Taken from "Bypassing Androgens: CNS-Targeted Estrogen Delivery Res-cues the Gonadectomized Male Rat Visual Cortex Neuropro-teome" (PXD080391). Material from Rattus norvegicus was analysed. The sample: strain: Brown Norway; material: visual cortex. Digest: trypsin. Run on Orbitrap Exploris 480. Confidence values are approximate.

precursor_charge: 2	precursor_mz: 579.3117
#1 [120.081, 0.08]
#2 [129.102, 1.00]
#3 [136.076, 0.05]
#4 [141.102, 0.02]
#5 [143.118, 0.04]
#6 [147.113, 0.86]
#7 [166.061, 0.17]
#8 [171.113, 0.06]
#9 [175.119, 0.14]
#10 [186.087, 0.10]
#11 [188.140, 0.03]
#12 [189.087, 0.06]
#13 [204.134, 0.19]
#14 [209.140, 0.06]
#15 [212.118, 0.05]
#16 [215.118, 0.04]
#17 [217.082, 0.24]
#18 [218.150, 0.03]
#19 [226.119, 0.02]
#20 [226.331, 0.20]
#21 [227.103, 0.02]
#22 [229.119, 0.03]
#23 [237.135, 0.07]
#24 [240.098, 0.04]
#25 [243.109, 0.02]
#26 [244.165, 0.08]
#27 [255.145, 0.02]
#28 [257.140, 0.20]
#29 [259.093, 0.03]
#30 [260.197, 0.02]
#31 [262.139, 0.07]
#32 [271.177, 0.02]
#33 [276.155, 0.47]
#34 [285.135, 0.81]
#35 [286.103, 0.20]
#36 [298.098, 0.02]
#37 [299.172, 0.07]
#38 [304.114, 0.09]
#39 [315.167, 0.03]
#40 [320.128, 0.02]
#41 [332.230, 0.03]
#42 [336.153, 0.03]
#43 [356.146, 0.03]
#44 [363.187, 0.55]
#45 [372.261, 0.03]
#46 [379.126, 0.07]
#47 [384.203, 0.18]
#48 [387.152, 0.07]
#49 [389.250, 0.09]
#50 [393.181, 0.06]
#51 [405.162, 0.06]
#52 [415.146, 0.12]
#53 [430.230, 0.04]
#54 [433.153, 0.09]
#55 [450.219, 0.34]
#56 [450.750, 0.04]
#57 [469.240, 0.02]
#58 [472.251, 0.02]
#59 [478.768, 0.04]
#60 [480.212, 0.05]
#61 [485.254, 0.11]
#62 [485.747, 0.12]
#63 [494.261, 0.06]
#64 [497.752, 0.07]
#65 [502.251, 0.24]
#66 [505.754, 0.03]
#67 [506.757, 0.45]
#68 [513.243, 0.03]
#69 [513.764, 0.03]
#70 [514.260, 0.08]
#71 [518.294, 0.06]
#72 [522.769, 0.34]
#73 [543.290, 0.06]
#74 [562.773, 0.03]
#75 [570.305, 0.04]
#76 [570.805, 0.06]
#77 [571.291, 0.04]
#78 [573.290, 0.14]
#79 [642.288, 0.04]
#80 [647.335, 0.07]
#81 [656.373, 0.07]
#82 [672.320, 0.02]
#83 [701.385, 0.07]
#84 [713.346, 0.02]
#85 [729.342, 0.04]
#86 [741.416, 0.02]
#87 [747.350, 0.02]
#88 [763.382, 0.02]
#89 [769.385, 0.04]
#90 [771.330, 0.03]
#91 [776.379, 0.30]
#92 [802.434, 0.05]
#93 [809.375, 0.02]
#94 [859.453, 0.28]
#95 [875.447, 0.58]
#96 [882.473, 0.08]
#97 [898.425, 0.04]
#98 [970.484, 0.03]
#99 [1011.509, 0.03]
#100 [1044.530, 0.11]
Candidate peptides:
  IGQGTKAPEEK | 99%
Precursor error: +0.0 ppm; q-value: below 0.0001; Observed mass: 1156.609 Da; Order not fixed by the main ion series: P8-E9
Fragment matches:
147.113,y1
276.155,y2
502.251,y4
573.290,y5
701.385,y6
802.434,y7
859.453,y8
430.230,y8²⁺
494.261,y9²⁺
1044.530,y10
522.769,y10²⁺
171.113,b2
299.172,b3
656.373,b7
882.473,b9
1011.509,b10
129.102,y1-H2O
970.484,y9-NH3
485.254,y9-H2O²⁺
485.747,y9-NH3²⁺
513.764,y10-H2O²⁺
514.260,y10-NH3²⁺
143.118,a2
271.177,a3
570.305,prec-H2O²⁺
243.109,int. GQG
356.146,int. PEE
Apparently also in the isolation window: FHVEEEGKGK [z=2] - y2 204.134, b2 285.135, y3 332.230, b3 384.203, y4 389.250, b4 513.243, y5 518.294, b5 642.288, y6 647.335, b6 771.330, y7 776.379, y8 875.447